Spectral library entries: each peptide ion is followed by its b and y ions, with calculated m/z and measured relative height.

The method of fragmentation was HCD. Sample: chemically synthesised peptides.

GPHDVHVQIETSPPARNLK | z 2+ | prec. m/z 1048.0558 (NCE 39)
<pre>
147.113=18.0 y1
155.081=9.0 b2
292.140=40.0 b3
407.167=100.0 b4
506.236=53.0 b5
643.295=46.0 b6
742.363=30.0 b7
795.484=57.0 y7
870.422=17.0 b8
882.516=22.0 y8
983.563=36.0 y9
1112.606=30.0 y10
1225.690=47.0 y11
1353.749=48.0 y12
1452.817=49.0 y13
1589.876=30.0 y14
</pre>

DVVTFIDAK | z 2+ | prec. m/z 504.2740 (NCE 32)
<pre>
147.113=8.0 y1
215.103=84.0 b2
218.150=40.0 y2
314.171=10.0 b3
333.177=40.0 y3
446.261=25.0 y4
593.329=53.0 y5
694.377=100.0 y6
793.445=100.0 y7
</pre>

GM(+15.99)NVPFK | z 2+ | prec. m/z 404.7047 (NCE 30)
<pre>
147.113=23.0 y1
205.064=19.0 b2
294.181=19.0 y2
319.107=18.0 b3
376.194=5.0 y6^2
391.234=100.0 y3
418.175=5.0 b4
490.302=10.0 y4
604.345=33.0 y5
</pre>

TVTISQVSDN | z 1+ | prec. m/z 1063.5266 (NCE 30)
<pre>
133.061=13.0 y1
201.123=29.0 b2
302.171=100.0 b3
335.120=20.0 y3
415.255=21.0 b4
434.188=39.0 y4
502.287=21.0 b5
630.346=30.0 b6
649.279=20.0 y6
729.414=32.0 b7
</pre>

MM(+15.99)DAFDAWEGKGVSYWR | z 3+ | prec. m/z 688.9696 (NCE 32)
<pre>
175.119=27.0 y1
279.083=30.0 b2
361.198=11.0 y2
394.110=22.0 b3
448.243=10.0 y7^2
465.147=9.0 b4
476.754=18.0 y8^2
524.262=12.0 y3
541.275=12.0 y9^2
611.294=49.0 y4
634.315=24.0 y10^2
669.833=43.0 y11^2
710.362=16.0 y5
727.347=33.0 y12^2
767.383=97.0 y6
800.881=48.0 y13^2
836.399=48.0 y14^2
893.913=100.0 y15^2
895.478=21.0 y7
952.500=79.0 y8
967.431=49.0 y16^2
1081.542=45.0 y9
1267.622=19.0 y10
1338.659=8.0 y11
1453.686=4.0 y12
</pre>

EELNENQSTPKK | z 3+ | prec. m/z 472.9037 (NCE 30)
<pre>
147.113=35.0 y1
186.634=3.0 y3^2
237.158=3.0 y4^2
259.092=35.0 b2
275.208=14.0 y2
280.674=3.0 y5^2
344.703=3.0 y6^2
372.261=100.0 y3
401.725=20.0 y7^2
466.246=26.0 y8^2
473.308=35.0 y4
523.267=97.0 y9^2
560.340=63.0 y5
579.809=49.0 y10^2
615.262=6.0 b5
644.331=3.0 y11^2
688.399=23.0 y6
729.305=2.0 b6
802.442=45.0 y7
931.484=23.0 y8
1045.527=10.0 y9
</pre>

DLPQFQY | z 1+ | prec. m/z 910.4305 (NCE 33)
<pre>
229.118=9.7 b2
310.140=16.1 y2
326.171=6.5 b3
454.230=22.6 b4
457.208=38.7 y3
585.267=3.2 y4
601.298=12.9 b5
682.320=100.0 y5
</pre>